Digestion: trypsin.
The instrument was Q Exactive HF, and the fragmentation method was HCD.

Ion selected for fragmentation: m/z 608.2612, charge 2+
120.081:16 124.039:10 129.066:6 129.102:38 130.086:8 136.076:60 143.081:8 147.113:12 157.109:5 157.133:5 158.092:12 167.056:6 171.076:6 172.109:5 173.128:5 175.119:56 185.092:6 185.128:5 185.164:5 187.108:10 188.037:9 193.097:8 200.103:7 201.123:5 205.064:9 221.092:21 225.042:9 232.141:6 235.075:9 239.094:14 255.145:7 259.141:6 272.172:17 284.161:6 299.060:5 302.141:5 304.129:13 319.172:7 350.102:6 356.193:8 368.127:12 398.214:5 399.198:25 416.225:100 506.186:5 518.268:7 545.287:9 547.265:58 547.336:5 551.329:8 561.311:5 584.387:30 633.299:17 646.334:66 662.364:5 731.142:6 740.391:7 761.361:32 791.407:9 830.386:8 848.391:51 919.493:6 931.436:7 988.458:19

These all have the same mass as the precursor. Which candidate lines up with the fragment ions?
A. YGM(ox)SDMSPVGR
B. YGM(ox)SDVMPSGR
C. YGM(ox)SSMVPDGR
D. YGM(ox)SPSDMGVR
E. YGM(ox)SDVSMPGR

B fits best.

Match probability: 99%
Annotated peaks: y1 (175.119), y2 (232.141), y3 (319.172), y4 (416.225), y5 (547.265), y6 (646.334), y7 (761.361), y8 (848.391), b2 (221.092), b3 (368.127), y1-18 (157.109), y1-17 (158.092), y4-18 (398.214), y4-17 (399.198), y8-18 (830.386), y9-64 (931.436), b3-64 (304.129), b5-64 (506.186), a2 (193.097), int. PS (185.092), int. GM(ox) (205.064), int. M(ox)S (235.075), int. M(ox)SD (350.102), imm. Y (136.076)